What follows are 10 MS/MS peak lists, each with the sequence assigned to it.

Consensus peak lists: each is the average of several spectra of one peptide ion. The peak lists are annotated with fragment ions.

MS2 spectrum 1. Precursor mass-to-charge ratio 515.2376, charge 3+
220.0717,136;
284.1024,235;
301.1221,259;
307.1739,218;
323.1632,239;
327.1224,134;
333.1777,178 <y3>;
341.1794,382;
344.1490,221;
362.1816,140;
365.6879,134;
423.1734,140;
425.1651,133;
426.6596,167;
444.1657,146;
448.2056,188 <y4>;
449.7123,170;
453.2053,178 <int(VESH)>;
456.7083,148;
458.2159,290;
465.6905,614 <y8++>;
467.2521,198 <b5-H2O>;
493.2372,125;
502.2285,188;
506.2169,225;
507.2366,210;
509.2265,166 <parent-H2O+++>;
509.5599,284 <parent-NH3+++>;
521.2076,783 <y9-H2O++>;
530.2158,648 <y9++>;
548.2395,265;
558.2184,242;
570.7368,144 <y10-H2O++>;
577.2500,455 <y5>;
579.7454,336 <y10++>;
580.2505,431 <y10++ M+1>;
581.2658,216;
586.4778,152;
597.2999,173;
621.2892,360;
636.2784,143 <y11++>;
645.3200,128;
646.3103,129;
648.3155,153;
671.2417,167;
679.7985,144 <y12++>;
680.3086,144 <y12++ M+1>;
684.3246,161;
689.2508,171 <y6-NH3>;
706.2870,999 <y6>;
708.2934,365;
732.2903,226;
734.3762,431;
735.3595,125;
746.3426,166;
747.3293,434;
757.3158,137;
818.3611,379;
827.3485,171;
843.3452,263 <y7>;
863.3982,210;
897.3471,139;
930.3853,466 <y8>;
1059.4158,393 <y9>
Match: QGSIVESHEEDASR
Estimated confidence: 99%
Other candidates: -
Explained intensity: 45%

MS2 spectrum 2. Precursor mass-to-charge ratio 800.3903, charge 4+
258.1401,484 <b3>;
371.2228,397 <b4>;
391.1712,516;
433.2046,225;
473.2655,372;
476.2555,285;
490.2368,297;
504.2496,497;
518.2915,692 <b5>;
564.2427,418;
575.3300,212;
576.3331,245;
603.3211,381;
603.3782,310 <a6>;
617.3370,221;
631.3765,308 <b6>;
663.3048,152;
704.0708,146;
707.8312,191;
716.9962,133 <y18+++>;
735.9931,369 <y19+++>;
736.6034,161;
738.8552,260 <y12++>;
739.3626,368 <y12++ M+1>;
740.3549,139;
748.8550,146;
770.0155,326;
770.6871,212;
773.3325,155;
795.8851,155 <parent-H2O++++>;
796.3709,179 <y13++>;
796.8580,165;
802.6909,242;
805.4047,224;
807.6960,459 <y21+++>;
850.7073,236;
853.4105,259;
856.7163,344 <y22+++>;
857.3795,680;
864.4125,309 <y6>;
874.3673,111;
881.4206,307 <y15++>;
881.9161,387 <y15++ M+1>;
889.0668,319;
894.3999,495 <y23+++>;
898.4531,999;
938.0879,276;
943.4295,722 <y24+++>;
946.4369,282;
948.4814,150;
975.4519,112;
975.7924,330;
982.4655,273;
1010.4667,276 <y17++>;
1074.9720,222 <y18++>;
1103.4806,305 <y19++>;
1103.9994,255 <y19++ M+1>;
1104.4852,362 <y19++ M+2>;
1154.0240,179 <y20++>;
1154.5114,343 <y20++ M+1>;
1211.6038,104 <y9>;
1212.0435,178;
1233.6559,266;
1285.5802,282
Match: SGILFLFNTGEEEGLDGAHSFITQHHWR
Estimated confidence: 99%
Other candidates: -
Explained intensity: 45%

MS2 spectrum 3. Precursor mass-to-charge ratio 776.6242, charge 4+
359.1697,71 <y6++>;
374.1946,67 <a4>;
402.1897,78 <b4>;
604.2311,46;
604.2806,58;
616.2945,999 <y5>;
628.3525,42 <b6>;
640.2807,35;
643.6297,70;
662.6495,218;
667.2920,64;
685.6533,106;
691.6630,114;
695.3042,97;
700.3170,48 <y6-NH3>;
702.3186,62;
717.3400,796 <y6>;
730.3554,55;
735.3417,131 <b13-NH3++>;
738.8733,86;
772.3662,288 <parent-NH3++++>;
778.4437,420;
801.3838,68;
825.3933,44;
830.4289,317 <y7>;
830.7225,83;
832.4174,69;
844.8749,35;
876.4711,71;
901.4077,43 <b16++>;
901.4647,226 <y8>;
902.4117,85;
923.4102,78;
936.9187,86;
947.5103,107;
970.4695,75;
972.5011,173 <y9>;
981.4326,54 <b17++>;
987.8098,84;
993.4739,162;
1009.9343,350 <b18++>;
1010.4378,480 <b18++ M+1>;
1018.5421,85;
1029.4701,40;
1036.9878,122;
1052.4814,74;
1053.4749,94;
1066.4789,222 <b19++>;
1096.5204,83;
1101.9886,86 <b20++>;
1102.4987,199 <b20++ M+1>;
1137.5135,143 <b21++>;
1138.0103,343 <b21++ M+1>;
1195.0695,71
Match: SSNILLDEEHNPHLSDC(cam)GLAALTPNTER
Estimated confidence: 90%
Other candidates: -
Explained intensity: 63%

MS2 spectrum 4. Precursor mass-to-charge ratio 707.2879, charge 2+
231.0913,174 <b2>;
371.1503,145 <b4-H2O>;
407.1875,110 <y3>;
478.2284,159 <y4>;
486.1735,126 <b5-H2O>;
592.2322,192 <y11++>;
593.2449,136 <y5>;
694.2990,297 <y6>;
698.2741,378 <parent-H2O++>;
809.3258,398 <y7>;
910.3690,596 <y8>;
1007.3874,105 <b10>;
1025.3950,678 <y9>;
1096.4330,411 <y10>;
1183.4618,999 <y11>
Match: TESADTDTDAEMK
Estimated confidence: 99%
Other candidates: -
Explained intensity: 100%

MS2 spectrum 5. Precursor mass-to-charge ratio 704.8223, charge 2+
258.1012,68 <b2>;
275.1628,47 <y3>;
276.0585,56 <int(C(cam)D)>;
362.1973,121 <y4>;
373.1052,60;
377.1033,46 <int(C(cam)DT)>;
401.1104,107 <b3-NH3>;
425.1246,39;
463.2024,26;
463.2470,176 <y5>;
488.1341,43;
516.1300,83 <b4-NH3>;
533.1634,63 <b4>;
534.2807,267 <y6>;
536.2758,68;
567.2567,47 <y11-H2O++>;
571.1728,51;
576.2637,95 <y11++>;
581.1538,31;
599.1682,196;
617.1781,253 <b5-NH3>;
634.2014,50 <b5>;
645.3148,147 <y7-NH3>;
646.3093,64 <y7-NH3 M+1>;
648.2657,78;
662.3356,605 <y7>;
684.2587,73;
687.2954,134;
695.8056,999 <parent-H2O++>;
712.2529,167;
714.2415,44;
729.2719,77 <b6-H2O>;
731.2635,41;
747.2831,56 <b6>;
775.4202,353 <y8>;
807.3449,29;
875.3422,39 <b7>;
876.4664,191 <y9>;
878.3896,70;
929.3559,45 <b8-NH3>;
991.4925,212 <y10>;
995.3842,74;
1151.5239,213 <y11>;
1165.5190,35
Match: QEC(cam)DTIQATSAGK
Estimated confidence: 99%
Other candidates: -
Explained intensity: 78%

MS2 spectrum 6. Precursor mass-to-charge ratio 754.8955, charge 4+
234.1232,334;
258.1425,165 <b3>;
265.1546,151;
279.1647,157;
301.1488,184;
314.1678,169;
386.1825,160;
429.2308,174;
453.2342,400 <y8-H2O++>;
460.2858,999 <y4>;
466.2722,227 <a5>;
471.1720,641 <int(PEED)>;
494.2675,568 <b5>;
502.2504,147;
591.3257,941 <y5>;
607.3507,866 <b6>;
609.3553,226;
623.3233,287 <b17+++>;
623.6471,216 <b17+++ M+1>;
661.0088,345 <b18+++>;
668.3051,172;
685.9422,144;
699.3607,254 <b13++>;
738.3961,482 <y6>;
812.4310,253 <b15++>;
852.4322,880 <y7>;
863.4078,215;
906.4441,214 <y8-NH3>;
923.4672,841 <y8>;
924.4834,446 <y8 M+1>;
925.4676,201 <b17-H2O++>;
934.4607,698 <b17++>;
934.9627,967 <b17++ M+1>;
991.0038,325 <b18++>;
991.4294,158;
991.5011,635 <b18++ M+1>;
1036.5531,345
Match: SGIVHIPFGKVDFPEEDLIANFMSVVR
Estimated confidence: 99%
Other candidates: -
Explained intensity: 81%

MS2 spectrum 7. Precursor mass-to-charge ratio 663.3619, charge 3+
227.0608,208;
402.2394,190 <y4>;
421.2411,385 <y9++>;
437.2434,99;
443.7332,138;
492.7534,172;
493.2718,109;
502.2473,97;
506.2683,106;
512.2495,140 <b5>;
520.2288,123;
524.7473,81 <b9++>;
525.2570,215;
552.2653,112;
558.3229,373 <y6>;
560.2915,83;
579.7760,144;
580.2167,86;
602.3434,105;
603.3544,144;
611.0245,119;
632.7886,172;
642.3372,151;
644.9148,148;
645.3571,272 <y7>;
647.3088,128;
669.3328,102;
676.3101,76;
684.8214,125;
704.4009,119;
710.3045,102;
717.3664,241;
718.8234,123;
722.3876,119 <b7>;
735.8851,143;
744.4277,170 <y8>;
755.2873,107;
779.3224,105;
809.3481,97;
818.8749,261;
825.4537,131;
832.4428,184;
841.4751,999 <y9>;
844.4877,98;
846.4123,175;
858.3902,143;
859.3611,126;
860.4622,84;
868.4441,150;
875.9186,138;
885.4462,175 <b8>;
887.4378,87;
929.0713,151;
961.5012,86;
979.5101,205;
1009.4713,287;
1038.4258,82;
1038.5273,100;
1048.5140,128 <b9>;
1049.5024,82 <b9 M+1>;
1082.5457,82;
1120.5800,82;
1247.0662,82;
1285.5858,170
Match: SRPGNPLYYVPVSGVAVGR
Estimated confidence: 99%
Other candidates: -
Explained intensity: 31%

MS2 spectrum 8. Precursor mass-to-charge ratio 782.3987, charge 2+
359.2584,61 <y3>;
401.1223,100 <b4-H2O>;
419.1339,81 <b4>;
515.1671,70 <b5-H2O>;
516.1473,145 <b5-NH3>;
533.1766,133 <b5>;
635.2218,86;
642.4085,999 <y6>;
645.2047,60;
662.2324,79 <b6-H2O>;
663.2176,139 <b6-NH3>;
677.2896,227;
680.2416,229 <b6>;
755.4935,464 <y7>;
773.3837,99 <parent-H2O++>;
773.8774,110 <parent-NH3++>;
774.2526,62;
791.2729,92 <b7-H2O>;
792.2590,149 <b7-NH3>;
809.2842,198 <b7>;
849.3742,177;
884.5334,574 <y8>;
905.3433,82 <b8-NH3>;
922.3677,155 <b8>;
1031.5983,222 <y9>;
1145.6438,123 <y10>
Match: SDSENFEIPSVVIK
Estimated confidence: 90%
Other candidates: -
Explained intensity: 88%

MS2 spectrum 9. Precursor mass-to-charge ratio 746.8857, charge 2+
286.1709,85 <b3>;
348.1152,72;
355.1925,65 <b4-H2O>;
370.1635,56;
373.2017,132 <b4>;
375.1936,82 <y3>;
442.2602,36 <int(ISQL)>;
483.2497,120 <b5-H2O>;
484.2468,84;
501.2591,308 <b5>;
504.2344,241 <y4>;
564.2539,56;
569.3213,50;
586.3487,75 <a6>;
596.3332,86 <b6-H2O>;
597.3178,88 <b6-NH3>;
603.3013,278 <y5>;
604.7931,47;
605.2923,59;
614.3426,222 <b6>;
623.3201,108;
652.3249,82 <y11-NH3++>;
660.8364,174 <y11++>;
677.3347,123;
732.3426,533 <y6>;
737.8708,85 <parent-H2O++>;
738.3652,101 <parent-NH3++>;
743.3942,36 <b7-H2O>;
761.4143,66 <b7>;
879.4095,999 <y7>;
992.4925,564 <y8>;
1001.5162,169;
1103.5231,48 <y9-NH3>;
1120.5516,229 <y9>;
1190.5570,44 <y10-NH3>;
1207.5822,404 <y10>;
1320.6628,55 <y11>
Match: TAISQLFEVEEAR
Estimated confidence: 99%
Other candidates: -
Explained intensity: 86%

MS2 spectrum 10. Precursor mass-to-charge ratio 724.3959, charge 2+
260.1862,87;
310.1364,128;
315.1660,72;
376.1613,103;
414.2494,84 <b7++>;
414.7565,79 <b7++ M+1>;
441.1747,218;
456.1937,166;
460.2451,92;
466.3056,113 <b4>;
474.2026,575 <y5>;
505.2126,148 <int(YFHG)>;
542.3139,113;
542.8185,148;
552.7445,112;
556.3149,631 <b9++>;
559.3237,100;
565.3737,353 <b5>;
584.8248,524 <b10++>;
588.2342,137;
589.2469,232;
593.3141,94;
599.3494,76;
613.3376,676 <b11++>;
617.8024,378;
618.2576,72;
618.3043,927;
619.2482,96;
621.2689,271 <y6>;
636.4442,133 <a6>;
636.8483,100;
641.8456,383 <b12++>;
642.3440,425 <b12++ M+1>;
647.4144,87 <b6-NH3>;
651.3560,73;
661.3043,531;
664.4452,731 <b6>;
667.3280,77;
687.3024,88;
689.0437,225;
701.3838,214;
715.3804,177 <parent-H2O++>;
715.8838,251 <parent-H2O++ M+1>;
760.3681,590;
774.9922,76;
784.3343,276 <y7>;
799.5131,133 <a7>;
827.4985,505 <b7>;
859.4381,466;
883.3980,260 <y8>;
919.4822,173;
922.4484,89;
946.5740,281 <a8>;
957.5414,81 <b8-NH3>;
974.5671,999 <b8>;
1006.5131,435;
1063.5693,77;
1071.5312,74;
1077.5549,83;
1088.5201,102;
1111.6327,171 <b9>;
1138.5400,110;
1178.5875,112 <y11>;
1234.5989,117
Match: RLPVVVYFHGGGF
Estimated confidence: 99%
Other candidates: -
Explained intensity: 55%

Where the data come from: The sample under study is from Zea mays. Fragmentation by CID.